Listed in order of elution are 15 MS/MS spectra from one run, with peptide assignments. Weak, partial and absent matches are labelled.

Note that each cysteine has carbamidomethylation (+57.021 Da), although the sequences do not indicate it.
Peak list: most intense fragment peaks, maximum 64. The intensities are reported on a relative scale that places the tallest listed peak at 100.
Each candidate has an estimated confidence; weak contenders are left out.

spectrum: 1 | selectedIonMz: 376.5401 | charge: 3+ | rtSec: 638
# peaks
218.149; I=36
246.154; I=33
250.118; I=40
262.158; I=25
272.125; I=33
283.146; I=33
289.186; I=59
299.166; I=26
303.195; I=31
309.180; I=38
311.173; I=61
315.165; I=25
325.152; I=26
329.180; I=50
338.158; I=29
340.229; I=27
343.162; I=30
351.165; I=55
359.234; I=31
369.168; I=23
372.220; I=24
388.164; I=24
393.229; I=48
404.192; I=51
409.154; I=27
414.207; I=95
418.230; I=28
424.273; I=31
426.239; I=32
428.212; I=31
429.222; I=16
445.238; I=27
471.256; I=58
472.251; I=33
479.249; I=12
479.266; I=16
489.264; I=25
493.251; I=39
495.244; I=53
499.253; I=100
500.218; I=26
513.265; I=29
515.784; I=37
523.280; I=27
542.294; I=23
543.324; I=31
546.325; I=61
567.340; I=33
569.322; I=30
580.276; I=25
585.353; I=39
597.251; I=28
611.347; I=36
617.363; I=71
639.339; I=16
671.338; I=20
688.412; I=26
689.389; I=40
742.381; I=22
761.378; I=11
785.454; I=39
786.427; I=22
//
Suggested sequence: PASSPAAKEAAK
Confidence: 99%
Close rivals: none in contention
Modified residues: none
Formula: C48H82N14O17
Backbone bonds with an ion: 8 of 11
Observed mass: 1126.598 Da
Stretches of unproven order: A2-S4, A11-K12
Ion assignments: 617.363 (y6), 311.173 (internal AKE-H2O), 546.325 (y5), 289.186 (y3), 471.256 (y10-H2O^2), 329.180 (internal AKE), 393.229 (y8^2), 785.454 (y8), 309.180 (y6^2), 515.784 (y11^2), 218.149 (y2), 272.125 (internal SSP), 343.162 (b4), 418.230 (y4), 325.152 (b4-H2O), 688.412 (y7), 315.165 (a4)

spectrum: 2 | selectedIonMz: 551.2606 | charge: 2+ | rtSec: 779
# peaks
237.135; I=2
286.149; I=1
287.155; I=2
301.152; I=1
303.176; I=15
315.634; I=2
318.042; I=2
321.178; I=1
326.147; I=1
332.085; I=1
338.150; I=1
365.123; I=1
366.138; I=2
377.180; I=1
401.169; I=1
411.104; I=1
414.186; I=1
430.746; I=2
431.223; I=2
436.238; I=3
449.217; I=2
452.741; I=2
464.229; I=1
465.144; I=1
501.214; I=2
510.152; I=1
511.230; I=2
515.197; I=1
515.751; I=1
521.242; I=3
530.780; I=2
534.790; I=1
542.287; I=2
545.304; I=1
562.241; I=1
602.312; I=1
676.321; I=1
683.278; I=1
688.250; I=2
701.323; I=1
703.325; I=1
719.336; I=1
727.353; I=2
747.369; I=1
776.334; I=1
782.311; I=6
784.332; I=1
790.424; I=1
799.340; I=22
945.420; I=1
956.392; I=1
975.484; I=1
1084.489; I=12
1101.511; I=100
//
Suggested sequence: RSGYGYDQR
Confidence: 98%
Close rivals: none in contention
Modified residues: none
Formula: C46H68N16O16
Backbone bonds with an ion: 4 of 8
Observed mass: 1100.507 Da
Stretches of unproven order: S2-Y4, Y6-D7, Q8-R9
Ion assignments: 1101.511 (prec), 799.340 (b7), 303.176 (y2), 782.311 (b7-NH3), 521.242 (b5), 286.149 (y2-NH3), 464.229 (b4), 945.420 (y8), 784.332 (y6-NH3)

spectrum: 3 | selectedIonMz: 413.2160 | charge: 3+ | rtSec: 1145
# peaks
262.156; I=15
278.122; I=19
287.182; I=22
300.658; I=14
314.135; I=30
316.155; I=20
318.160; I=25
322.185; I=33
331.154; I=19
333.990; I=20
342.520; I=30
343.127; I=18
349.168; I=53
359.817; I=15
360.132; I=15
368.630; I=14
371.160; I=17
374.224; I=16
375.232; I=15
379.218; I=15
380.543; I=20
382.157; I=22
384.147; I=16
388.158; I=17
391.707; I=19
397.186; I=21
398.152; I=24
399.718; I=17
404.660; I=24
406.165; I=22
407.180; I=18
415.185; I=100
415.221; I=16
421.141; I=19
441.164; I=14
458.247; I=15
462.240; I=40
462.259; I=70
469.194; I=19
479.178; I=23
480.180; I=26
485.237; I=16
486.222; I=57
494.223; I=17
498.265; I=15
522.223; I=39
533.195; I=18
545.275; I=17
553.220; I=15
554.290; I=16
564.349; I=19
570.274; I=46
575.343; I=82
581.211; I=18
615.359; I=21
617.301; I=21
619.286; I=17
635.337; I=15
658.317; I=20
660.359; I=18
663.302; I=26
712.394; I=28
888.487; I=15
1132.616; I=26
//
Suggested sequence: M(ox)GHHALILSDK
Confidence: 90%
Close rivals: none in contention
Modified residues: oxidation on M1
Formula: C53H88N16O16S
Backbone bonds with an ion: 4 of 10
Observed mass: 1236.626 Da
Stretches of unproven order: M1-H4, A5-L6, S9-K11
Ion assignments: 415.185 (b4-CH4SO), 575.343 (y5), 462.259 (y4), 486.222 (b5-CH4SO), 349.168 (y3), 663.302 (b6), 479.178 (b4), 278.122 (b3-CH4SO)

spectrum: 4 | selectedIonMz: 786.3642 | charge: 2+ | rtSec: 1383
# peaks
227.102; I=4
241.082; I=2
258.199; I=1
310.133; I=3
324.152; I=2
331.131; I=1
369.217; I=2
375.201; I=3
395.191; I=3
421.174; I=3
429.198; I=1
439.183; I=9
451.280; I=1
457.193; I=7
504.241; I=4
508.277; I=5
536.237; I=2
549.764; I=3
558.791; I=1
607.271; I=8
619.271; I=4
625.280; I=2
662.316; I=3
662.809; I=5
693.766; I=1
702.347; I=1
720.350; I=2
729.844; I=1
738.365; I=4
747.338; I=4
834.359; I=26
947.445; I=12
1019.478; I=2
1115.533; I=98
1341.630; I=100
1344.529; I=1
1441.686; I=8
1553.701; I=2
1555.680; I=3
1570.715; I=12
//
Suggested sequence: ETPEPALSQDEEAR
Confidence: 99%
Close rivals: none in contention
Modified residues: none
Formula: C64H102N18O28
Backbone bonds with an ion: 7 of 13
Observed mass: 1570.714 Da
Stretches of unproven order: E1-T2, P3-E4, P5-A6, S8-Q9, E12-R14
Ion assignments: 1341.630 (y12), 1115.533 (y10), 834.359 (y7), 947.445 (y8), 439.183 (b4-H2O), 607.271 (b6-H2O), 457.193 (b4), 662.809 (y12-NH3^2), 508.277 (internal PEPAL), 504.241 (y4), 227.102 (internal PE), 619.271 (y5), 738.365 (b7), 549.764 (y10-NH3^2), 395.191 (internal PEPA), 375.201 (y3), 662.316 (y12-H2O^2), 720.350 (b7-H2O), 625.280 (b6), 536.237 (b5-H2O), 369.217 (internal PALS), 429.198 (a4)

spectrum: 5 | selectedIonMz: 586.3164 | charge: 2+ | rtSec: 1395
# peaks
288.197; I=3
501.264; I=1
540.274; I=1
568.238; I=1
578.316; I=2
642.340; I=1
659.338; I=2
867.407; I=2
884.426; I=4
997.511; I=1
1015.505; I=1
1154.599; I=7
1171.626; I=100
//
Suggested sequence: RMIEQPELR
Confidence: 90%
Close rivals: none in contention
Modified residues: none
Formula: C49H86N16O15S
Backbone bonds with an ion: 3 of 8
Observed mass: 1170.618 Da
Stretches of unproven order: M2-E7
Ion assignments: 1171.626 (prec), 884.426 (b7), 288.197 (y2), 867.407 (b7-NH3), 997.511 (b8), 1015.505 (y8)

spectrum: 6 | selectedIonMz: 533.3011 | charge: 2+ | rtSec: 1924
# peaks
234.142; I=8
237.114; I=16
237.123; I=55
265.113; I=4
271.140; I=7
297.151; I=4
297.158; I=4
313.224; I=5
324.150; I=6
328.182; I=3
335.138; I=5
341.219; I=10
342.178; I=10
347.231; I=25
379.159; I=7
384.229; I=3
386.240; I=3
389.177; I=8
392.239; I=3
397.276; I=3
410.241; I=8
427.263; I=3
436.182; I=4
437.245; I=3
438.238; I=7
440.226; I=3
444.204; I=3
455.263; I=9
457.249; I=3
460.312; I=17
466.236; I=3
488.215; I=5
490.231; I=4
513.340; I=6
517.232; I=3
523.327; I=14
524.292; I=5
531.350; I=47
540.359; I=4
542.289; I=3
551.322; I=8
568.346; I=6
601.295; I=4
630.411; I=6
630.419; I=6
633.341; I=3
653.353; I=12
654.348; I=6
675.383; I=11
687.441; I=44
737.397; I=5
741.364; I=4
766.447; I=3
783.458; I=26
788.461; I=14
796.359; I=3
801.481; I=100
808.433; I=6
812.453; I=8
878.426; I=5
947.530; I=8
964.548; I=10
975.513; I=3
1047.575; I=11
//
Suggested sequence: TYNGVALLSK
Confidence: 99%
Close rivals: none in contention
Modified residues: none
Formula: C48H80N12O15
Backbone bonds with an ion: 8 of 9
Observed mass: 1064.588 Da
Stretches of unproven order: S9-K10
Ion assignments: 801.481 (y8), 237.123 (a2), 531.350 (y5), 687.441 (y7), 347.231 (y3), 460.312 (y4), 342.178 (internal NGVA), 964.548 (y9), 341.219 (internal GVAL), 947.530 (y9-NH3), 234.142 (y2), 271.140 (internal NGV), 379.159 (b3), 513.340 (y5-H2O), 630.419 (y6), 524.292 (prec-H2O^2), 436.182 (b4), 392.239 (y8-H2O^2)

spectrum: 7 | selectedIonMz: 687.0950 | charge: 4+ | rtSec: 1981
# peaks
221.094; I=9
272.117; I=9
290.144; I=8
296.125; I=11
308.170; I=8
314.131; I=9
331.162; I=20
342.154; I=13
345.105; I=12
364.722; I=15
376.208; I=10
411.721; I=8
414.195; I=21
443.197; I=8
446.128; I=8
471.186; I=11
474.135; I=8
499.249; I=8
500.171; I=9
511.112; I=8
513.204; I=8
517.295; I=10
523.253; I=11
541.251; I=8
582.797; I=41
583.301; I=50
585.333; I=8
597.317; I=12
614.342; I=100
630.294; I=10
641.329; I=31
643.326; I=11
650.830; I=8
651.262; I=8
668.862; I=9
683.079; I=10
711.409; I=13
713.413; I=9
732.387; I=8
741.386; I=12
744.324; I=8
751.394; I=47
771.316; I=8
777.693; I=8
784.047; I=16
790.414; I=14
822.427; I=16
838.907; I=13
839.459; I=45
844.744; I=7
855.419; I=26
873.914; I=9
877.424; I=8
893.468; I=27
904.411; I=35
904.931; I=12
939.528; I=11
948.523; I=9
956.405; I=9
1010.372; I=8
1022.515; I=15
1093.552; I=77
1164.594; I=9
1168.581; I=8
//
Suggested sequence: VVAKPSEQVDDNAEVAAEAAHPWVGR
Confidence: 99%
Close rivals: none in contention
Modified residues: none
Formula: C119H185N35O40
Backbone bonds with an ion: 13 of 25
Observed mass: 2744.351 Da
Stretches of unproven order: V1-E7, A13-V15, W23-R26
Ion assignments: 614.342 (y5), 1093.552 (y10), 583.301 (y11^2 13C), 751.394 (y6), 839.459 (b8), 582.797 (y11^2), 904.411 (y17^2), 893.468 (y8), 414.195 (internal NAEV), 822.427 (y7), 1022.515 (y9), 711.409 (b7), 345.105 (internal DDN), 597.317 (y5-NH3), 376.208 (y6^2), 517.295 (y4), 1164.594 (y11), 1168.581 (b11), 411.721 (y7^2), 732.387 (y14^2)

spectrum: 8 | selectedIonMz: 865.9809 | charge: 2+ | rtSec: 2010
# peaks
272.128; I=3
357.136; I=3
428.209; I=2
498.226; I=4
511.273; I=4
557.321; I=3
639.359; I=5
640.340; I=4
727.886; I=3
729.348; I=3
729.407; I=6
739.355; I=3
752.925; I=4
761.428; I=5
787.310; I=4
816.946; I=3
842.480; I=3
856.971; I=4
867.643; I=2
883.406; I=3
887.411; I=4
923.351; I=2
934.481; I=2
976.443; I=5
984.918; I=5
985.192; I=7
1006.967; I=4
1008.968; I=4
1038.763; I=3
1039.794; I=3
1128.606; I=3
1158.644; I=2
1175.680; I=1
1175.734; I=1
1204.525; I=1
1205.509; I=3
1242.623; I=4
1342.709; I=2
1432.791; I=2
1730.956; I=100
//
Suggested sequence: VGAAEKTAIETGITELK
Confidence: 90%
Close rivals: none in contention
Modified residues: none
Formula: C75H131N19O27
Backbone bonds with an ion: 5 of 16
Observed mass: 1729.947 Da
Stretches of unproven order: V1-A4, K6-E10, T11-G12, I13-T14, E15-K17
Ion assignments: 761.428 (y7), 640.340 (b7-NH3), 856.971 (prec-H2O^2), 727.886 (b15-NH3^2), 1128.606 (b12), 1158.644 (y11-NH3), 1342.709 (b14), 428.209 (b5), 1432.791 (y13)

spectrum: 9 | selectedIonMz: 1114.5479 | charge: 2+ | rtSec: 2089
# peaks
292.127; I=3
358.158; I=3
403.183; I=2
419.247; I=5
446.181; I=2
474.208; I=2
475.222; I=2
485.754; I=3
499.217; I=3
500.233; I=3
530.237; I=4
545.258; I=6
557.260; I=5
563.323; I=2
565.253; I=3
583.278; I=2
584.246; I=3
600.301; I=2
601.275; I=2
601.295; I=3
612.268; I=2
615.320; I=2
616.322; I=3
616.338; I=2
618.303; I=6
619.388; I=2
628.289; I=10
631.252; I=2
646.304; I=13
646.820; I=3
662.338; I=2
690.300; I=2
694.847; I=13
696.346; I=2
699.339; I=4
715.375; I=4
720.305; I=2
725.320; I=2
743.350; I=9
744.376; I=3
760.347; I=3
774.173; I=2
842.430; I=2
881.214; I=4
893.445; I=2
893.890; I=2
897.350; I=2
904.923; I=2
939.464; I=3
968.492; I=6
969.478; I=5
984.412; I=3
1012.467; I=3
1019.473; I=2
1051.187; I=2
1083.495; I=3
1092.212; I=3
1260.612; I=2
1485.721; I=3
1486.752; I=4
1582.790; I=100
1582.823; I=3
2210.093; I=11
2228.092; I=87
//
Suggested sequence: LSSDAATPPPPPEPPPEEPFR
Confidence: 90%
Close rivals: none in contention
Modified residues: none
Formula: C101H150N24O33
Backbone bonds with an ion: 6 of 20
Observed mass: 2227.081 Da
Stretches of unproven order: L1-D4, P10-E13, P14-R21
Ion assignments: 1582.790 (y14), 2228.092 (prec), 646.304 (b7), 694.847 (y12^2), 628.289 (b7-H2O), 743.350 (b8), 545.258 (b6), 968.492 (y8), 1485.721 (y13), 842.430 (y15^2), 1260.612 (b13), 403.183 (b4)

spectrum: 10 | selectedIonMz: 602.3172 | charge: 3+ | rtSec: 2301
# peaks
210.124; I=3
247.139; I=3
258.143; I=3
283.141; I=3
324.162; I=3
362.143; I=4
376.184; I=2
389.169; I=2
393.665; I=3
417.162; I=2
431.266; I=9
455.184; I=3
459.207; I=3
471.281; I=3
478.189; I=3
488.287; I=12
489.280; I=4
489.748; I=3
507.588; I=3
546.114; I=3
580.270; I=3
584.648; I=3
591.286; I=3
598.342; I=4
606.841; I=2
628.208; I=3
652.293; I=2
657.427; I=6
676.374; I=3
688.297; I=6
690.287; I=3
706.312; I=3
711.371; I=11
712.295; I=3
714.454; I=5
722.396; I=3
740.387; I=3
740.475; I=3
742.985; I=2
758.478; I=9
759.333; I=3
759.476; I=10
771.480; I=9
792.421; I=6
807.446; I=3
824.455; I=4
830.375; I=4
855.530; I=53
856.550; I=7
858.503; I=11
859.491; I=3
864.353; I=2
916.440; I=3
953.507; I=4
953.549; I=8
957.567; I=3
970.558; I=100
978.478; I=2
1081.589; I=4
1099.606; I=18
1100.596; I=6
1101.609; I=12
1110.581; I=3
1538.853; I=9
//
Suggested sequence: VFESQDAAVSGILGGQVK
Confidence: 99%
Close rivals: none in contention
Modified residues: none
Formula: C79H129N21O27
Backbone bonds with an ion: 9 of 17
Observed mass: 1803.930 Da
Stretches of unproven order: V1-E3, S4-Q5, G15-K18
Ion assignments: 488.287 (y5), 858.503 (y9), 431.266 (y4), 771.480 (y8), 688.297 (b6-H2O), 714.454 (y7), 830.375 (b8-H2O), 591.286 (b5), 706.312 (b6), 759.333 (b7-H2O), 957.567 (y10), 376.184 (b3)

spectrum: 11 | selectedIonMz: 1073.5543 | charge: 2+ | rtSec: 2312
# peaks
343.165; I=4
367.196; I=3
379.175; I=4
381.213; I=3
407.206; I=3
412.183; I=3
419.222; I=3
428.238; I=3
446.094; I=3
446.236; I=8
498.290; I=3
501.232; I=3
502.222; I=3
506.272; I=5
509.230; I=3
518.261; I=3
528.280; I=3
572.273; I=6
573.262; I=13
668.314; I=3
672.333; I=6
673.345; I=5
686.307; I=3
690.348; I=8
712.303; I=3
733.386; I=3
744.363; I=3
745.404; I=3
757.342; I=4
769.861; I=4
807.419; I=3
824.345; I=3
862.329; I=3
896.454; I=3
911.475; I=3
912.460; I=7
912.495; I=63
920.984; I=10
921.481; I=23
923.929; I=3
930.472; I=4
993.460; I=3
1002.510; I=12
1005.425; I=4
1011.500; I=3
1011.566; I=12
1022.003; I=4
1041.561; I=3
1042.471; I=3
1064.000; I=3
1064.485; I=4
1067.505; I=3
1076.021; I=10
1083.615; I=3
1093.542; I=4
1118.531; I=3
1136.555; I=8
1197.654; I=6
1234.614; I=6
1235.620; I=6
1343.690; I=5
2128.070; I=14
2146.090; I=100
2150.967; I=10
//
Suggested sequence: AAYPSTVLM(ox)NAVPAQVAGVDR
Confidence: 90%
Close rivals: none in contention
Modified residues: oxidation on M9
Formula: C93H152N26O30S
Backbone bonds with an ion: 7 of 20
Observed mass: 2145.094 Da
Stretches of unproven order: P4-V7, M9-A11, P13-A17, G18-R21
Ion assignments: 2146.090 (prec), 912.495 (y9), 573.262 (b6-H2O), 1011.566 (y10), 1002.510 (y19^2), 920.984 (y18^2), 690.348 (b7), 446.236 (y4), 912.460 (y18-NH3^2), 1235.620 (b12 13C), 1234.614 (b12), 672.333 (y13^2), 1343.690 (y13), 498.290 (internal PSTVL), 1118.531 (b11-NH3)

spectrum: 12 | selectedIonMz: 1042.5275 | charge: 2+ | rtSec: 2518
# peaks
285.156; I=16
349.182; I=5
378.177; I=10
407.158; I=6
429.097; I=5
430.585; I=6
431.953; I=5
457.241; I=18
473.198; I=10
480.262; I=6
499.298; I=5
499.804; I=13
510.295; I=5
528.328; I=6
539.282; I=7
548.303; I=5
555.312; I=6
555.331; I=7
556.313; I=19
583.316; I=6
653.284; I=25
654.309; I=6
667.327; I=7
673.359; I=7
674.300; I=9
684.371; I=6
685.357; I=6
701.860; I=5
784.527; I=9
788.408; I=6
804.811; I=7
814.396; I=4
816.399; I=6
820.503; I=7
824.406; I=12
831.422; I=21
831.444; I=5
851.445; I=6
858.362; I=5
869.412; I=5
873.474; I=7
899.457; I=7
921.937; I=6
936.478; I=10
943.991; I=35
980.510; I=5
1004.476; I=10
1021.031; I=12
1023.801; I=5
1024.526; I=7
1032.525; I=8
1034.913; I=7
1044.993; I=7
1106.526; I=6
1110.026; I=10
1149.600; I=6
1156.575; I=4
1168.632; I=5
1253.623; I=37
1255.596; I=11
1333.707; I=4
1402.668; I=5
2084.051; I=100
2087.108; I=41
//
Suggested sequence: ATGQVVQFPGYLAVYEEGR
Confidence: 90%
Close rivals: none in contention
Modified residues: none
Formula: C95H142N24O29
Backbone bonds with an ion: 7 of 18
Observed mass: 2083.040 Da
Stretches of unproven order: A1-V5, G10-Y11, L12-V14, Y15-R19
Ion assignments: 2084.051 (prec), 1253.623 (y11), 653.284 (y5), 556.313 (b6), 457.241 (b5), 285.156 (internal GQV), 473.198 (y4-NH3), 936.478 (y8), 539.282 (b6-NH3), 684.371 (b7), 831.444 (b8), 814.396 (y14^2), 1156.575 (y10)

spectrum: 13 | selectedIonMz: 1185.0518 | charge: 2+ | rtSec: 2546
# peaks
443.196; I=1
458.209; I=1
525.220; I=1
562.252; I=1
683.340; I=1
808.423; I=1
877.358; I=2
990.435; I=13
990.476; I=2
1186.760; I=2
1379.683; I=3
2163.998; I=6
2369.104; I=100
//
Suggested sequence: FGPDGACTAIPSLTADSDFDIAK
Confidence: 60%
Close rivals: none in contention
Observed mass: 2368.089 Da
Ion assignments: 2369.104 (prec), 990.435 (b10), 1379.683 (y13), 877.358 (b9)

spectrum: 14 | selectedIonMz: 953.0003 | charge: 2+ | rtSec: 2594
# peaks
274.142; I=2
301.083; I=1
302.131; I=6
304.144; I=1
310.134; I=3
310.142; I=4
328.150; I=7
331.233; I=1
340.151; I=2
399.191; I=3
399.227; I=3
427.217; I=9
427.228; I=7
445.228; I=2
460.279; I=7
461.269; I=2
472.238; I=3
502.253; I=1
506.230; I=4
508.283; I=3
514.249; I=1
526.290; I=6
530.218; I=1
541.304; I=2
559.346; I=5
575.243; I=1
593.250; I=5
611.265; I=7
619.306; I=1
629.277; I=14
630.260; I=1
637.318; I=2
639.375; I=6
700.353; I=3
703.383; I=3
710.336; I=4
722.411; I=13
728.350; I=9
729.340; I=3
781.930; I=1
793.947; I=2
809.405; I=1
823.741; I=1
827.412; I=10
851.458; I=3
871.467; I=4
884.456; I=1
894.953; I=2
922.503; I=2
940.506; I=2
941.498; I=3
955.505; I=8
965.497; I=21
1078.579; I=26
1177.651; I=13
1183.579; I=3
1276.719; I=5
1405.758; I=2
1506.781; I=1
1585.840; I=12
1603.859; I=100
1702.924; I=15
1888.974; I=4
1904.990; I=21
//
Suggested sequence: SDVPTEVVINEYVEIAK
Confidence: 99%
Close rivals: none in contention
Modified residues: none
Formula: C85H137N19O30
Backbone bonds with an ion: 13 of 16
Observed mass: 1903.986 Da
Stretches of unproven order: S1-D2, I15-K17
Ion assignments: 1603.859 (y14), 1078.579 (y9), 965.497 (y8), 1904.990 (prec), 1702.924 (y15), 629.277 (b6), 722.411 (y6), 1177.651 (y10), 1585.840 (y14-H2O), 827.412 (b8), 728.350 (b7), 427.217 (internal VPTE), 328.150 (internal PTE), 460.279 (y4), 611.265 (b6-H2O), 639.375 (internal PTEVVI), 526.290 (internal PTEVV), 302.131 (b3), 559.346 (y5), 1276.719 (y11), 710.336 (b7-H2O), 310.142 (internal PTE-H2O), 700.353 (a7), 851.458 (y7), 399.191 (b4), 1183.579 (b11), 703.383 (y12^2), 1405.758 (y12), 922.503 (b9-H2O), 274.142 (a3), 940.506 (b9), 1506.781 (y13), 331.233 (y3), 809.405 (b8-H2O)

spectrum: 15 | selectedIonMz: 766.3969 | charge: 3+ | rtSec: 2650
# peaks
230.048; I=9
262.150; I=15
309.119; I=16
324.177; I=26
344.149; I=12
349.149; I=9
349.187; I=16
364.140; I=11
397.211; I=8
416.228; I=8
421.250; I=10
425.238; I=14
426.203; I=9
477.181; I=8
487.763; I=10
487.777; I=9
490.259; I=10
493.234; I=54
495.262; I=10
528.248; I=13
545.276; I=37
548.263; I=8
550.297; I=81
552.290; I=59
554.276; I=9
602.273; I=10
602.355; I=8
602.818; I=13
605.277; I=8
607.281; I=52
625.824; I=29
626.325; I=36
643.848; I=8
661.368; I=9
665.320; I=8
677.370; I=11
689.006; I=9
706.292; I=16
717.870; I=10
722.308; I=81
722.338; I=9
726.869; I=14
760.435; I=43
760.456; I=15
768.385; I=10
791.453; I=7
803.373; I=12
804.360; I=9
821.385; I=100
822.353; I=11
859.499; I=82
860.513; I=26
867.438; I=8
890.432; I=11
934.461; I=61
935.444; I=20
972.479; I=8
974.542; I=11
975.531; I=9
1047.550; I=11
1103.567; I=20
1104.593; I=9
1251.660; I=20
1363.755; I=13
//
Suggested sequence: HVLAEPLVDEFIIVDNGSSSR
Confidence: 99%
Close rivals: none in contention
Modified residues: none
Formula: C101H161N27O34
Backbone bonds with an ion: 15 of 20
Observed mass: 2296.169 Da
Stretches of unproven order: H1-A4, G17-S18, S20-R21
Ion assignments: 821.385 (y8), 859.499 (b8), 550.297 (b5), 722.308 (y7), 934.461 (y9), 552.290 (b10^2), 493.234 (y5), 607.281 (y6), 760.435 (b7), 626.325 (b11^2 13C), 625.824 (b11^2), 324.177 (b6^2), 1103.567 (b10), 349.187 (y3), 262.150 (y2), 425.238 (internal PLVD), 803.373 (y8-H2O), 1047.550 (y10), 974.542 (b9), 487.763 (b9^2), 421.250 (b4), 804.360 (y8-NH3)

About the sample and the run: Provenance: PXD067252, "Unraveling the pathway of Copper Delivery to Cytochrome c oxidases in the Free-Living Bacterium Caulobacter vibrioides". Source species: Caulobacter vibrioides NA1000. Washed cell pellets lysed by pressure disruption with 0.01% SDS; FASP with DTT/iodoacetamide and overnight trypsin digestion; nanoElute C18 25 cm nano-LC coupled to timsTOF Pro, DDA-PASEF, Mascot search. Sample details: strain: NA1000; material: whole cells. Protease: trypsin. Note that the instrument was timsTOF Pro.